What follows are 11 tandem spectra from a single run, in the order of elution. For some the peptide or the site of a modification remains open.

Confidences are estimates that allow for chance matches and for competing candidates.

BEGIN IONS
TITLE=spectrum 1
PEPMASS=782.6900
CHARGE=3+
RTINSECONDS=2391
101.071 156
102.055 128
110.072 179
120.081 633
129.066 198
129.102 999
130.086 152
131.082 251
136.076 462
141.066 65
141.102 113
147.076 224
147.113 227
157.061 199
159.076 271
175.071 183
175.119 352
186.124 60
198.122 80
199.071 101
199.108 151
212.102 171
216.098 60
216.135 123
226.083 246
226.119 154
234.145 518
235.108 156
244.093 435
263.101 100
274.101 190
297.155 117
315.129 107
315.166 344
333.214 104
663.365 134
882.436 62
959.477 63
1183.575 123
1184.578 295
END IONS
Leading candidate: SSSADFGTFN[+0.9840]TSQSHQTASAVSK
ID confidence: very low, 25%
Could also be: SSSADFGTFNTSQ[+0.9840]SHQTASAVSK, very low, 15%; SSSADFGTFNTSQSHQ[+0.9840]TASAVSK, very low, 15%; SSSADFGTFNTSQSHQTASAVSK isolated at M+1, very low, 5%
Marked peaks (top candidate):
101.071: immonium Q
110.072: immonium H
120.081: immonium F
129.102: y1-H2O
130.086: y1-NH3
147.076: a2
147.113: y1
157.061: b2-H2O
175.071: b2
216.135: y2-H2O
234.145: y2
244.093: b3-H2O
274.101: int. SAD
315.129: b4-H2O
333.214: y3
663.365: y7

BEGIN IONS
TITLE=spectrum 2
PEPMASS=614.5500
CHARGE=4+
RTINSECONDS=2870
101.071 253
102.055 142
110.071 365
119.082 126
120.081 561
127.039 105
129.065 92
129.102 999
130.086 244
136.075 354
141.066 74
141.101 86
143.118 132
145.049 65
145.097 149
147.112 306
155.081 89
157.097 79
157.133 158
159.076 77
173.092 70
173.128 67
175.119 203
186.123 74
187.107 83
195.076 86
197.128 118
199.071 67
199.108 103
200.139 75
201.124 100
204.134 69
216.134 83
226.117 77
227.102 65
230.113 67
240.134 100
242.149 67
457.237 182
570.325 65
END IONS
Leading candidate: NKDVLQAETSQQLC[+57.0215]C[+57.0215]QKFEK isolated at M+1
ID confidence: low, 60%
Marked peaks:
101.071: immonium Q
102.055: immonium E
120.081: immonium F
129.102: y1-H2O
130.086: y1-NH3
147.112: y1
226.117: b2-NH3
457.237: b4
570.325: b5

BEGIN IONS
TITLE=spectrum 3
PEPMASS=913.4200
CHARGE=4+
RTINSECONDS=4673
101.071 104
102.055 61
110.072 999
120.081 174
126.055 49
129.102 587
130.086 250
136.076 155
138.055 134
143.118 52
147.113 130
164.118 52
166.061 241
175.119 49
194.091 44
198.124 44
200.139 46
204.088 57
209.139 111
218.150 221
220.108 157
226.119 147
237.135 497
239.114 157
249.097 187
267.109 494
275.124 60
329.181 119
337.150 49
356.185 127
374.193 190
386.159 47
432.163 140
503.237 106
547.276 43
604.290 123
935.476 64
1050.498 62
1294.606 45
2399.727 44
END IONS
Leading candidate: VHHEPQLSDKVHNDAQSFDYDHDAFLGAEEAK isolated at M+1
ID confidence: moderate, 75%
Could also be: VHHEPQLSDKVHN[+0.9840]DAQSFDYDHDAFLGAEEAK, very low, 5%
Deamidation and a 13C precursor both add about 1 Da.
Marked peaks (top candidate):
101.071: immonium Q
102.055: immonium E
110.072: immonium H
120.081: immonium F
129.102: y1-H2O
130.086: y1-NH3
136.076: immonium Y
147.113: y1
198.124: int. PQ-CO
200.139: y2-H2O
209.139: a2
218.150: y2
226.119: int. PQ
237.135: b2
239.114: int. HE-CO
249.097: int. HE-H2O
267.109: int. HE
275.124: int. HH
329.181: y3-H2O
356.185: b3-H2O
374.193: b3
503.237: b4
547.276: y5
604.290: y6
935.476: y9
1050.498: y10

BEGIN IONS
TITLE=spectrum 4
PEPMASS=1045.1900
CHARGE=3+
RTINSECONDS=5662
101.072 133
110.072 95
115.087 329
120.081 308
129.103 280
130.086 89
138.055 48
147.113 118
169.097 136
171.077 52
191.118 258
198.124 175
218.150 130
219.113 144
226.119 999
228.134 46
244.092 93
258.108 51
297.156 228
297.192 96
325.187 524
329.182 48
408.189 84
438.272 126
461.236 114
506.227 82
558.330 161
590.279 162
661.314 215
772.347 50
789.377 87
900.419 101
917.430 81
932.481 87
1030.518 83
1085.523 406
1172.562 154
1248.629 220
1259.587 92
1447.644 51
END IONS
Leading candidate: AFTGEGQKLGSTAPQVLSTSSPAQQAENEAK isolated at M+1
ID confidence: high, 90%
Marked peaks:
101.072: immonium Q
120.081: immonium F
129.103: y1-H2O
130.086: y1-NH3
147.113: y1
169.097: int. AP
191.118: a2
198.124: int. PQ-CO
218.150: y2
219.113: b2
226.119: int. PQ
228.134: int. QV
244.092: int. EN
297.156: int. APQ
325.187: int. PQV
329.182: y3-H2O
438.272: int. PQVL
461.236: y4
506.227: b5
590.279: y5
661.314: y6
772.347: y7-NH3
789.377: y7
900.419: y8-NH3
917.430: y8
932.481: b9
1085.523: y10
1172.562: y11
1248.629: b13
1259.587: y12

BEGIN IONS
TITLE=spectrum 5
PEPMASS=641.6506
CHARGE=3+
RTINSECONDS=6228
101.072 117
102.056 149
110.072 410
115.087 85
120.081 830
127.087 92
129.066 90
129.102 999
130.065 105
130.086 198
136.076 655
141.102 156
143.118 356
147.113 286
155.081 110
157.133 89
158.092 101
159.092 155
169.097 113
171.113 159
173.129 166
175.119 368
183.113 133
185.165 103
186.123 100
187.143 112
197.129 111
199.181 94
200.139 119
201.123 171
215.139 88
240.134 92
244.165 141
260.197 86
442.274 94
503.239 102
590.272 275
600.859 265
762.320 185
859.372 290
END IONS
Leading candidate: KATWYTLTVPGDSPC[+57.0215]AR
ID confidence: high, 90%
Marked peaks:
136.076: immonium Y
158.092: y1-NH3
159.092: immonium W
175.119: y1
183.113: b2-NH3
200.139: b2
503.239: y4
590.272: y5
762.320: y7
859.372: y8

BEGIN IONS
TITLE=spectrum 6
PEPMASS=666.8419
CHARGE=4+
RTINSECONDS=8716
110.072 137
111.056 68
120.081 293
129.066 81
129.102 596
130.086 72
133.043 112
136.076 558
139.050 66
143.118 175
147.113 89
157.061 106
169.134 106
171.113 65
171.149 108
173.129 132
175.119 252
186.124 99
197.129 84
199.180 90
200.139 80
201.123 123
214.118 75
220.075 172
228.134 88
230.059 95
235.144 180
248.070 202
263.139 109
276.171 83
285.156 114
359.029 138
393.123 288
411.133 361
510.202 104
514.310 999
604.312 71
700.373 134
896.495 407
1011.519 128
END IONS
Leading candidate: C[+57.0215]SYVVTN[+0.9840]GLGINVFKDPVADPNKR
ID confidence: moderate, 75%
Could also be: C[+57.0215]SYVVTNGLGIN[+0.9840]VFKDPVADPNKR, very low, 15%
The doubt is over which residue is modified.
Marked peaks (top candidate):
120.081: immonium F
133.043: a1
136.076: immonium Y
143.118: int. GL-CO
169.134: int. PV-CO
171.113: int. GL
173.129: int. VT-CO
175.119: y1
186.124: int. NV-CO
197.129: int. PV
200.139: int. IN-CO
201.123: int. VT
214.118: int. NV
220.075: a2
228.134: int. IN
230.059: b2-H2O
235.144: int. YV-CO
248.070: b2
263.139: int. YV
276.171: int. FK
285.156: int. GIN
393.123: b3-H2O
411.133: b3
510.202: b4
514.310: y4
700.373: y6
896.495: y8
1011.519: y9

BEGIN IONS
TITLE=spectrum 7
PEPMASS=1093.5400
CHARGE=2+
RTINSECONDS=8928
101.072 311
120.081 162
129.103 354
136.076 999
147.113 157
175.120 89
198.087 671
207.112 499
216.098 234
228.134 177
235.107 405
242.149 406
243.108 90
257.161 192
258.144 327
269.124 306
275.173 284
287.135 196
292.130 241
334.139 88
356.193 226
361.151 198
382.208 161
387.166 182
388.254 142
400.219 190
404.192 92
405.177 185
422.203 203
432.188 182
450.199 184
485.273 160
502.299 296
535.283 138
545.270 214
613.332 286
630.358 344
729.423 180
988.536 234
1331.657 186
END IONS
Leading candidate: YAGSALQYEDVSTAVQNLQK isolated at M+1
ID confidence: moderate, 80%
Could also be: YAGSALQ[+0.9840]YEDVSTAVQNLQK, very low, 10%
Deamidation and a 13C precursor both add about 1 Da.
Marked peaks (top candidate):
101.072: immonium Q
129.103: y1-H2O
136.076: immonium Y
147.113: y1
198.087: int. AGS-H2O
207.112: a2
216.098: int. AGS
228.134: int. VQ
235.107: b2
242.149: int. LQ
243.108: int. QN
257.161: y2-H2O
258.144: y2-NH3
275.173: y2
287.135: int. AGSA
292.130: b3
356.193: int. QNL
361.151: b4-H2O
388.254: y3
400.219: int. SALQ
422.203: a5
432.188: b5-H2O
450.199: b5
485.273: y4-NH3
502.299: y4
545.270: b6-H2O
613.332: y5-NH3
630.358: y5
729.423: y6
988.536: y9

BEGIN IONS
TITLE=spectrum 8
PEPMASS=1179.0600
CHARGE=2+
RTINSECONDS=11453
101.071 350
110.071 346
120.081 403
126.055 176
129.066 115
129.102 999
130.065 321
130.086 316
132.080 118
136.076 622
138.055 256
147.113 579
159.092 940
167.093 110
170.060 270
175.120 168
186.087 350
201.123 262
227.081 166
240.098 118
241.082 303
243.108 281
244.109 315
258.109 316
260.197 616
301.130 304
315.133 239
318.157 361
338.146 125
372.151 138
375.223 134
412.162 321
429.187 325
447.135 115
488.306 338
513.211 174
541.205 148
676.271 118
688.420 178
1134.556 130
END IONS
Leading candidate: WGGQEYSVTTLSEDDTVLDLK isolated at M+1
ID confidence: high, 90%
Marked peaks:
101.071: immonium Q
129.102: y1-H2O
130.086: y1-NH3
136.076: immonium Y
147.113: y1
159.092: immonium W
186.087: int. GQ
201.123: int. VT
240.098: int. QE-H2O
243.108: int. GGQ
244.109: b2
258.109: int. QE
260.197: y2
301.130: b3
315.133: int. GQE
372.151: int. GGQE
375.223: y3
412.162: b4-NH3
429.187: b4
447.135: int. SEDD
488.306: y4
541.205: b5-NH3
688.420: y6
1134.556: y10

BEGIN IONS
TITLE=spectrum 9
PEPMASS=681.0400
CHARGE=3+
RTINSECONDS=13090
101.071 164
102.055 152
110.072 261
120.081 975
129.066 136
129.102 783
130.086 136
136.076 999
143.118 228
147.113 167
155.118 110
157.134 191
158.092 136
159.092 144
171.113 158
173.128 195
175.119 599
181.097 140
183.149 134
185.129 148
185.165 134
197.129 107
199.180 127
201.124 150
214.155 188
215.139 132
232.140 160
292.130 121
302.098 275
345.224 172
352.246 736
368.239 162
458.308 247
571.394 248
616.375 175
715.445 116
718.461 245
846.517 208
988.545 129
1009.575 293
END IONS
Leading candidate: KVAIDASM[+15.9949]SIYQFLIAVR
ID confidence: high, 90%
Marked peaks:
101.071: immonium Q
120.081: immonium F
136.076: immonium Y
143.118: int. VA-CO
157.134: int. AI-CO
158.092: y1-NH3
171.113: int. VA
173.128: int. SI-CO
175.119: y1
185.129: int. AI
201.124: int. SI
292.130: int. YQ
345.224: y3
458.308: y4
571.394: y5
718.461: y6
846.517: y7
1009.575: y8

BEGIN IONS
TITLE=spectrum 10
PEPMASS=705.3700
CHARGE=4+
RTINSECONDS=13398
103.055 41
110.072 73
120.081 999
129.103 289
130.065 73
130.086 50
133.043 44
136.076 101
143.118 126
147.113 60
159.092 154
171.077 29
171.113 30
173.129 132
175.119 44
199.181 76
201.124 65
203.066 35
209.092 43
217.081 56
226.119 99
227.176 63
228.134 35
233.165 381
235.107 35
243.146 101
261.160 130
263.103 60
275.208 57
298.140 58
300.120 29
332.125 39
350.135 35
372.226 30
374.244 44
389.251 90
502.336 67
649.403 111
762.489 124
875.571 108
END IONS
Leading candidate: LFDSIC[+57.0215]NN[+0.9840]KWFTDTSIILFLNKK
ID confidence: very low, 30%
Could also be: LFDSIC[+57.0215]N[+0.9840]NKWFTDTSIILFLNKK, very low, 30%; LFDSIC[+57.0215]NNKWFTDTSIILFLNKK isolated at M+1, very low, 25%
Marked peaks (top candidate):
120.081: immonium F
129.103: y1-H2O
130.086: y1-NH3
133.043: immonium C(cam)
147.113: y1
159.092: immonium W
173.129: int. SI-CO
199.181: int. II-CO
201.124: int. SI
203.066: int. DS
217.081: int. TD
227.176: int. II
228.134: int. LN
233.165: a2
235.107: int. FD-CO
243.146: b2-H2O
261.160: b2
263.103: int. FD
275.208: y2
332.125: int. FDS-H2O
350.135: int. FDS
372.226: y3-NH3
374.244: int. ILF
389.251: y3
502.336: y4
649.403: y5
762.489: y6
875.571: y7

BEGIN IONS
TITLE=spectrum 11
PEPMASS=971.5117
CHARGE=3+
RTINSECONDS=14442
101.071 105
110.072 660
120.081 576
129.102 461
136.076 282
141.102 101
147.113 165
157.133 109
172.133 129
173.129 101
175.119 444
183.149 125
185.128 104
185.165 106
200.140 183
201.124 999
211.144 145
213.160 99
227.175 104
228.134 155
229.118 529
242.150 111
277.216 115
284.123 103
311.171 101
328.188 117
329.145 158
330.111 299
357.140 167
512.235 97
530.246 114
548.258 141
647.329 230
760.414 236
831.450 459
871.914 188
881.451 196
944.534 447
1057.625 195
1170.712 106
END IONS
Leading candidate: DIVDSIKGELSGHFEDLLLAIVNC[+57.0215]VR
ID confidence: high, 90%
Marked peaks:
110.072: immonium H
120.081: immonium F
157.133: int. LA-CO
175.119: y1
185.128: int. LA
185.165: int. IV-CO
201.124: a2
213.160: int. IV
227.175: int. LL
229.118: b2
328.188: b3
512.235: b5-H2O
530.246: b5
548.258: y4
647.329: y5
760.414: y6
831.450: y7
871.914: b16++
944.534: y8
1057.625: y9
1170.712: y10

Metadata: The origin of the sample is Homo sapiens. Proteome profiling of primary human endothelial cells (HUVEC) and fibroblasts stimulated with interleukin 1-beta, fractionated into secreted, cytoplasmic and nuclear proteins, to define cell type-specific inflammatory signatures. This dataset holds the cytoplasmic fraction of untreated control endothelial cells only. Sample conditions: strain: HUVEC (primary human umbilical vein endothelial cells); material: endothelial cells; extract: cytoplasmic protein fraction; treatment: untreated control; method: Q Exactive, data-dependent acquisition, label-free. Protease for the digest: trypsin. Spectra were acquired by HCD fragmentation.